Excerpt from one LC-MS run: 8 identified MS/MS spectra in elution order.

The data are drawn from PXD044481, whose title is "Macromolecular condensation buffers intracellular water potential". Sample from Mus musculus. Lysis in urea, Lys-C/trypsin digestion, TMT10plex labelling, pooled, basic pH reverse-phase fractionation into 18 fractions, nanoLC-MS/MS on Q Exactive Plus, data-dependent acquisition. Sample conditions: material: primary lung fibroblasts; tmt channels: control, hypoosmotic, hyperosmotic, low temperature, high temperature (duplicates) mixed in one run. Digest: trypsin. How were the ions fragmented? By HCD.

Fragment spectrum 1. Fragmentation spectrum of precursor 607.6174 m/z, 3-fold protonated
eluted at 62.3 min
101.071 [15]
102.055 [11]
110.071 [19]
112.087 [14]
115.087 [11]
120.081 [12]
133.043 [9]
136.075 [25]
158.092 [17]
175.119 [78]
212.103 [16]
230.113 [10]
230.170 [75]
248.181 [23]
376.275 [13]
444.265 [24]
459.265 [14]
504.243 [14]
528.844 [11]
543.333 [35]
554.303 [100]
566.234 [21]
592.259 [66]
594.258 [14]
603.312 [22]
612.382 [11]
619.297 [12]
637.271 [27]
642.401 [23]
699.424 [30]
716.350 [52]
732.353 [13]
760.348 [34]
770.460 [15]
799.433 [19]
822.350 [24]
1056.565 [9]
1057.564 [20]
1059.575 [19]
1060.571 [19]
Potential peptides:
#1 (tmt)-SC(cam)DPAVEDPC(cam)GLNR via the M+2 peak (prob. 0.90)
PTMs: a TMT 6/10/11-plex tag on the N-terminus, carbamidomethylation on C2 and carbamidomethylation on C10 | Elemental formula: C70[13C]4H120N21[15N]O27S2 | Monoisotopic mass: 1817.8239 Da | Source protein: Exportin-5 (Xpo5, Q924C1) | Order not fixed by the main ion series: S1-D3, P4-A5, V6-D8, G11-N13
Interpreted peaks: y1 = 175.119, y4 = 459.265, y5 = 619.297, y6 = 716.350, b3 = 592.259, b5 = 760.348, y1-NH3 = 158.092, a5 = 732.353, imm E = 102.055, imm R-NH3 = 112.087, imm C(cam) = 133.043, tag ion = 230.170

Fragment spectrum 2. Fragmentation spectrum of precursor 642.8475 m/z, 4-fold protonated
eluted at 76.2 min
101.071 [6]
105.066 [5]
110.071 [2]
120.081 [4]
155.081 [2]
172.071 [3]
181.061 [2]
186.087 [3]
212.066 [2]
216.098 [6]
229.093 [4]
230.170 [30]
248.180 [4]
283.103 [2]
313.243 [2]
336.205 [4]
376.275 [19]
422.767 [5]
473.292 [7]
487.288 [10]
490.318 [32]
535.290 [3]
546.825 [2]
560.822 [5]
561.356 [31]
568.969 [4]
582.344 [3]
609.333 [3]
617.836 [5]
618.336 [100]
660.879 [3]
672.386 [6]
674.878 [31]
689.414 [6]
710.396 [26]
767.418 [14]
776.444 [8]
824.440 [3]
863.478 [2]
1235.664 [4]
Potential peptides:
#1 (tmt)-K(tmt)QEEFDIANNGSSQANK(tmt) via the M+1 peak (prob. 0.99)
PTMs: a TMT 6/10/11-plex tag on the N-terminus, a TMT 6/10/11-plex tag on K1 and a TMT 6/10/11-plex tag on K17 | Elemental formula: C101[13C]12H182N27[15N]3O37 | Monoisotopic mass: 2566.3596 Da | Order not fixed by the main ion series: K1-E3
Interpreted peaks: y1 = 376.275, y2 = 490.318, y3 = 561.356, y4 = 689.414, y5 = 776.444, y6 = 863.478, b3(2+) = 422.767, b4(2+) = 487.288, b5(2+) = 560.822, b6 = 1235.664, b6(2+) = 618.336, b7(2+) = 674.878, b8(2+) = 710.396, b9(2+) = 767.418, b10(2+) = 824.440, y2-NH3 = 473.292, y4-NH3 = 672.386, b6-H2O(2+) = 609.333, internal-NG = 172.071, internal-AN = 186.087, internal-SQ = 216.098, internal-NN = 229.093, imm Q = 101.071, imm F = 120.081, tag ion = 230.170

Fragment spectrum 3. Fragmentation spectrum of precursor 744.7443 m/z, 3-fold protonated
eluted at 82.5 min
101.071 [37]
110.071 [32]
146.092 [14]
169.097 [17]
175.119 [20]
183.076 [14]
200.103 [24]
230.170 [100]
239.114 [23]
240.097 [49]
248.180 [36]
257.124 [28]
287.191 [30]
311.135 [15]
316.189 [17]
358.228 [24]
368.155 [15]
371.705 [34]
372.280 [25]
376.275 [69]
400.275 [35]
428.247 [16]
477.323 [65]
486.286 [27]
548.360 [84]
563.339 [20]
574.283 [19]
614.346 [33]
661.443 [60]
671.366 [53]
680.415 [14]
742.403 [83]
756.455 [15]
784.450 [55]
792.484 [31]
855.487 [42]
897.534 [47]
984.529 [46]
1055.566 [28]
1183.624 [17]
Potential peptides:
#1 (tmt)-QQQQIEAQQQMLATK(tmt) via the M+1 peak (prob. 0.98)
PTMs: a TMT 6/10/11-plex tag on the N-terminus and a TMT 6/10/11-plex tag on K15 | Elemental formula: C89[13C]8H165N25[15N]2O30S | Monoisotopic mass: 2230.2145 Da | Order not fixed by the main ion series: none
Interpreted peaks: y1 = 376.275, y2 = 477.323, y3 = 548.360, y4 = 661.443, y5 = 792.484, b1 = 358.228, b2 = 486.286, b3 = 614.346, b4 = 742.403, b5 = 855.487, b6 = 984.529, b7 = 1055.566, b8 = 1183.624, internal-AQ = 200.103, internal-QQ = 257.124, imm Q = 101.071, tag ion = 230.170

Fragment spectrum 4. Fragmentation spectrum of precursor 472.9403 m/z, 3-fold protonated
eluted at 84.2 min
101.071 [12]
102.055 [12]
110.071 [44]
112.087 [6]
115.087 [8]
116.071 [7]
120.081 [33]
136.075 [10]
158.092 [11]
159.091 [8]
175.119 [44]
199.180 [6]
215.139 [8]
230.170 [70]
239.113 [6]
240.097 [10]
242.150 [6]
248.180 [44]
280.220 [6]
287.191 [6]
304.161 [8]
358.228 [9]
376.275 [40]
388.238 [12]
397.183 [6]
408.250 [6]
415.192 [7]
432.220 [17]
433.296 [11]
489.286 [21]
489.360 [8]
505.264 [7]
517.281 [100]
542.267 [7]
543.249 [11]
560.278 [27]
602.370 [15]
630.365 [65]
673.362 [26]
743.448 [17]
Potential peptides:
#1 (tmt)-GTELLLQQER via the M+1 peak (prob. 0.99)
PTMs: a TMT 6/10/11-plex tag on the N-terminus | Elemental formula: C58[13C]4H107N16[15N]O20 | Monoisotopic mass: 1414.7983 Da | Source protein: Leucyl-cystinyl aminopeptidase (Lnpep, Q8C129) | Order not fixed by the main ion series: none
Interpreted peaks: y1 = 175.119, y2 = 304.161, y3 = 432.220, y4 = 560.278, y5 = 673.362, b1 = 287.191, b2 = 388.238, b3 = 517.281, b4 = 630.365, b5 = 743.448, y1-NH3 = 158.092, y3-NH3 = 415.192, y4-H2O = 542.267, y4-NH3 = 543.249, a3 = 489.286, a4 = 602.370, internal-LQ = 242.150, imm Q = 101.071, imm E = 102.055, imm R-NH3 = 112.087, tag ion = 230.170

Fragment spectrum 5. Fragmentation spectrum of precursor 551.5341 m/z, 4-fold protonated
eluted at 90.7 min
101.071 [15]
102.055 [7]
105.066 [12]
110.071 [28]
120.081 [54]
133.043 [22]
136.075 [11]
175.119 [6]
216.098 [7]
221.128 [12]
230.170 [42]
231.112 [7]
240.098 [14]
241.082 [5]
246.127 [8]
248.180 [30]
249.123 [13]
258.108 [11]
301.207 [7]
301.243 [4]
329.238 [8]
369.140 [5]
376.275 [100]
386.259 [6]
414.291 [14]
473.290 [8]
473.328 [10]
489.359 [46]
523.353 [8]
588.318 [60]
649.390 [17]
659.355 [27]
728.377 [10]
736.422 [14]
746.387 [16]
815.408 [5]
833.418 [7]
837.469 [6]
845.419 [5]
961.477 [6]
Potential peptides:
#1 (tmt)-VGSDASSQQEFTSC(cam)LK(tmt) via the M+1 peak (prob. 0.99)
PTMs: a TMT 6/10/11-plex tag on the N-terminus, carbamidomethylation on C14 and a TMT 6/10/11-plex tag on K16 | Elemental formula: C87[13C]8H154N22[15N]2O33S | Monoisotopic mass: 2201.1040 Da | Source protein: Peroxisomal biogenesis factor 19 (Pex19, Q8VCI5) | Order not fixed by the main ion series: Q9-F11
Interpreted peaks: y1 = 376.275, y2 = 489.359, y3 = 649.390, y4 = 736.422, y5 = 837.469, b1 = 329.238, b2 = 386.259, b3 = 473.290, b4 = 588.318, b5 = 659.355, b6 = 746.387, b7 = 833.418, b8 = 961.477, b6-H2O = 728.377, b7-H2O = 815.408, a1 = 301.243, internal-SQ = 216.098, internal-FT-CO = 221.128, internal-FT-H2O = 231.112, internal-QE-H2O = 240.098, internal-FT = 249.123, internal-QE = 258.108, imm Q = 101.071, imm E = 102.055, imm F = 120.081, imm C(cam) = 133.043, tag ion = 230.170

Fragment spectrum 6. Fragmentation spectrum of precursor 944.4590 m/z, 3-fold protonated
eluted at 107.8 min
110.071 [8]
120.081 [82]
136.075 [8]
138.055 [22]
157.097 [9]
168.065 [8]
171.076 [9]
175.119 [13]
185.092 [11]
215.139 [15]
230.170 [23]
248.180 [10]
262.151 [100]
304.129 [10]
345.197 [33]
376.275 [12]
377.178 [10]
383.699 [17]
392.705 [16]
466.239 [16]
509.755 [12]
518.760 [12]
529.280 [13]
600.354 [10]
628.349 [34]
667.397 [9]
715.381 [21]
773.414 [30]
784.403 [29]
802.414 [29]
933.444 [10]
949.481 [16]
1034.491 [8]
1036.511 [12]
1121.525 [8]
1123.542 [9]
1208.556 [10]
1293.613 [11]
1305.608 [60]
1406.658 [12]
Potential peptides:
#1 (tmt)-DPSVSSFSSSTLTPSSTC(cam)PSLVDSR via the M+1 peak (prob. 0.99)
PTMs: a TMT 6/10/11-plex tag on the N-terminus and carbamidomethylation on C18 | Elemental formula: C115[13C]4H193N30[15N]O46S | Monoisotopic mass: 2829.3541 Da | Source protein: Kinesin-like protein KIF1B (Kif1b, Q60575) | Order not fixed by the main ion series: P2-S3, S10-L12, P19-V22
Interpreted peaks: y1 = 175.119, y2 = 262.151, y3 = 377.178, y7 = 773.414, y8 = 933.444, y9 = 1034.491, y10 = 1121.525, y11 = 1208.556, y12 = 1305.608, y13 = 1406.658, b1 = 345.197, b3 = 529.280, b4 = 628.349, b5 = 715.381, b6 = 802.414, b7 = 949.481, b8 = 1036.511, b9 = 1123.542, b6-H2O = 784.403, b11-H2O = 1293.613, a4 = 600.354, internal-PS-CO = 157.097, internal-PS = 185.092, internal-TL = 215.139, imm F = 120.081, tag ion = 230.170

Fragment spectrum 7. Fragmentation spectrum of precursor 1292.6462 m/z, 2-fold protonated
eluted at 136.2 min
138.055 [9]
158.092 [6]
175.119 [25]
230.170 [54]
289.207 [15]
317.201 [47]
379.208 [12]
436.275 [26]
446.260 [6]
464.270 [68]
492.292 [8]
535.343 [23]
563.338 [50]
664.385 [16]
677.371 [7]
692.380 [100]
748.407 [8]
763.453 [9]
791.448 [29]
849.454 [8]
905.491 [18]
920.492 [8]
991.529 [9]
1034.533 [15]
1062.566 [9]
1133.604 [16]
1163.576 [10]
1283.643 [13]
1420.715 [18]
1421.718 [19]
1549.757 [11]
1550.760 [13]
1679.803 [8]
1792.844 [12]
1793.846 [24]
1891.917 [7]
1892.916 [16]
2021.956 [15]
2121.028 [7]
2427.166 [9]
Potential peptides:
#1 (tmt)-SFVEVNEEGTEAAAATAANIGFR via the M+1 peak (prob. 0.99)
PTMs: a TMT 6/10/11-plex tag on the N-terminus | Elemental formula: C109[13C]4H176N29[15N]O39 | Monoisotopic mass: 2582.2816 Da | Source protein: NK13 (Serpinb6b, O08804) | Order not fixed by the main ion series: G9-E11, A18-N19, G21-F22
Interpreted peaks: y1 = 175.119, y3 = 379.208, y4 = 492.292, y6 = 677.371, y7 = 748.407, y8 = 849.454, y9 = 920.492, y10 = 991.529, y11 = 1062.566, y12 = 1133.604, y15 = 1420.715, y16 = 1549.757, y18 = 1792.844, y19 = 1891.917, b1 = 317.201, b2 = 464.270, b3 = 563.338, b4 = 692.380, b5 = 791.448, b6 = 905.491, b7 = 1034.533, b8 = 1163.576, y1-NH3 = 158.092, b2-H2O = 446.260, a1 = 289.207, a2 = 436.275, a3 = 535.343, a4 = 664.385, a5 = 763.453, prec-NH3(2+) = 1283.643, tag ion = 230.170, y15 isotope = 1421.718, y16 isotope = 1550.760, y18 isotope = 1793.846, y19 isotope = 1892.916

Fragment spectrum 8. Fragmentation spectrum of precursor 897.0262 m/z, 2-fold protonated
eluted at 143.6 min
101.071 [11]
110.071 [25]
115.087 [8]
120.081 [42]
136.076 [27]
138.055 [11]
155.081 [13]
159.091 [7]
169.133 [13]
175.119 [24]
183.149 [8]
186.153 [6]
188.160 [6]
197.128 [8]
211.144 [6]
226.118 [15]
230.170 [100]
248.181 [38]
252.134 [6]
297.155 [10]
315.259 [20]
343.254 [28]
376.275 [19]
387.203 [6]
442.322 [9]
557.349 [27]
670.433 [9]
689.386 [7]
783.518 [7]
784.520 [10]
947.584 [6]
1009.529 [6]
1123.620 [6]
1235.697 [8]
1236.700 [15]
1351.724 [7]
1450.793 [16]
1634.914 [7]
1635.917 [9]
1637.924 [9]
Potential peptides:
#1 (tmt)-IVDIIYQPQAVFR via the M+2 peak (prob. 0.98)
PTMs: a TMT 6/10/11-plex tag on the N-terminus | Elemental formula: C82[13C]4H136N19[15N]O21 | Monoisotopic mass: 1790.0293 Da | Source protein: Notchless protein homolog 1 (Nle1, Q8VEJ4) | Order not fixed by the main ion series: Y6-F12
Interpreted peaks: y1 = 175.119, b1 = 343.254, b2 = 442.322, b3 = 557.349, b4 = 670.433, b5 = 783.518, a1 = 315.259, internal-PQA = 297.155, imm Q = 101.071, imm F = 120.081, imm Y = 136.076, tag ion = 230.170, b5 isotope = 784.520